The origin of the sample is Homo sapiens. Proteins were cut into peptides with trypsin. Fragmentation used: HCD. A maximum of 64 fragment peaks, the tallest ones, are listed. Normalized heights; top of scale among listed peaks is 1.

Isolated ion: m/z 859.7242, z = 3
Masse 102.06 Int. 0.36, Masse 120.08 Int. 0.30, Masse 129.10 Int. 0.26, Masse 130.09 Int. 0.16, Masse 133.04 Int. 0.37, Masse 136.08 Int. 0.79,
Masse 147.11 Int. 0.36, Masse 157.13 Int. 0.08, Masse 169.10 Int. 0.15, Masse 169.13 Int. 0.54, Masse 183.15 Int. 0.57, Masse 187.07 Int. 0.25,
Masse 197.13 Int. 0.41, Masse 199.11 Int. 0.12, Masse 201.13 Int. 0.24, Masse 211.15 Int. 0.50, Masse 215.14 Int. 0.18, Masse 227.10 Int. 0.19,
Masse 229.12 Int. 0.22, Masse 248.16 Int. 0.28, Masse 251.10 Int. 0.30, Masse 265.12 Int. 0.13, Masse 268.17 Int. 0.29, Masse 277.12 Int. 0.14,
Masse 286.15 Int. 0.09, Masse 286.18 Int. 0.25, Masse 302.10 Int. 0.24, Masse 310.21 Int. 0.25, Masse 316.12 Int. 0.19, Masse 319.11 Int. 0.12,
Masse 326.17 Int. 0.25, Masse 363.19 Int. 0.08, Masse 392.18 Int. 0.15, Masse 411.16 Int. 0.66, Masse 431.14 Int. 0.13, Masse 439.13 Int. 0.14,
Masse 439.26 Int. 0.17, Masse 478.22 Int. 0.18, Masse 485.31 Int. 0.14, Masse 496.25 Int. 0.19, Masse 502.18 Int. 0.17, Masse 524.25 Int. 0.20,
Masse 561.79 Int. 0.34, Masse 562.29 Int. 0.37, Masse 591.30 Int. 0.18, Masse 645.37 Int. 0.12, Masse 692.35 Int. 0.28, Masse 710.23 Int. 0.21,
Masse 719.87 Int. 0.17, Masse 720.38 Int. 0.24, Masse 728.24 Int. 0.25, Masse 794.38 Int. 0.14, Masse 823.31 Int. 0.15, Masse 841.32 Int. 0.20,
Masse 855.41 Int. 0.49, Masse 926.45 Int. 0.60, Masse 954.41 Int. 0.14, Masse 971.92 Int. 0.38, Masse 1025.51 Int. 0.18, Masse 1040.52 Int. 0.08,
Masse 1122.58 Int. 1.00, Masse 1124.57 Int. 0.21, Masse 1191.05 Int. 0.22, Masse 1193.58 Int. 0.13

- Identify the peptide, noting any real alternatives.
  - DYC(cam)GTMIIDGEEAPVAYTLDDTK - high, 99%

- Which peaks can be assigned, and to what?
  imm E = 102.06, y1-18 = 129.10, y1-17 = 130.09, imm C(cam) = 133.04, imm Y = 136.08, y1 = 147.11, y2 = 248.16, a2 = 251.10, internal APV = 268.17, internal GEE = 316.12, internal C(cam)GT = 319.11, y3 = 363.19, internal DGEE = 431.14, b3 = 439.13, y4 = 478.22, y10^2 = 561.79, y10^2+i = 562.29, y5 = 591.30, y6 = 692.35, b6-18 = 710.23, b6 = 728.24, b7-18 = 823.31, b7 = 841.32, y7 = 855.41, y8 = 926.45, b8 = 954.41, y9 = 1025.51, y10 = 1122.58

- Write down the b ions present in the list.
  b3, b6, b7 and b8.

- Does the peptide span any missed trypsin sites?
  No missed sites.

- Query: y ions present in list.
  y1, y2, y3, y4, y5, y6, y7, y8, y9 and y10.